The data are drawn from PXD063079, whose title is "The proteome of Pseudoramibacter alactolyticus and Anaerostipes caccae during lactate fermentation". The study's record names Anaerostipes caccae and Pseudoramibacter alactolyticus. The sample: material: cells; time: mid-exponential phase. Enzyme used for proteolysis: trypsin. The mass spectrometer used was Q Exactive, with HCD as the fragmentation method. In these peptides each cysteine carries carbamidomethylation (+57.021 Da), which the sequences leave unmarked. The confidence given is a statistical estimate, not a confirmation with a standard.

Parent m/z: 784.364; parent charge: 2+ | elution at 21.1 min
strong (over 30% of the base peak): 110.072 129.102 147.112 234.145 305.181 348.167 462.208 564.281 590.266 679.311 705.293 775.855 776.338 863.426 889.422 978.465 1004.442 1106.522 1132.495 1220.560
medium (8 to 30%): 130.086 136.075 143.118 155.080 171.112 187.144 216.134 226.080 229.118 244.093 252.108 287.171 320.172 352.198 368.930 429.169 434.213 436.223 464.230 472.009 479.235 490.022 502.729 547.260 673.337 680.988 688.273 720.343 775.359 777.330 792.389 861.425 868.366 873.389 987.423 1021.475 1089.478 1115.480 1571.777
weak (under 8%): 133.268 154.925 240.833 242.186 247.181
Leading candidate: (pyro)-QVHNQDAIDQMASK (very strong)
Chemical formula: C64H102N20O24S
Intensity explained: 85%
Source protein: Phosphoglucomutase (ANACAC_02851, B0MH89)
Precursor neutral mass: 1566.713 Da
Fragment annotation: 147.112 is y1; 234.145 is y2; 305.181 is y3; 436.223 is y4; 564.281 is y5; 679.311 is y6; 792.389 is y7; 863.426 is y8; 978.465 is y9; 1106.522 is y10; 1220.560 is y11; 348.167 is b3; 462.208 is b4; 590.266 is b5; 705.293 is b6; 776.338 is b7; 889.422 is b8; 1004.442 is b9; 502.729 is b9^2; 1132.495 is b10; 129.102 is y1-H2O; 130.086 is y1-NH3; 216.134 is y2-H2O; 287.171 is y3-H2O; 547.260 is y5-NH3; 1089.478 is y10-NH3; 720.343 is y13-NH3^2; 688.273 is b6-NH3; 987.423 is b9-NH3; 1115.480 is b10-NH3; 320.172 is a3; 434.213 is a4; 861.425 is a8; 775.359 is parent-H2O^2; 775.855 is parent-NH3^2; 229.118 is int. ID; 244.093 is int. QD; 252.108 is int. HN; 429.169 is int. NQDA; 479.235 is int. VHNQ; 110.072 is immonium H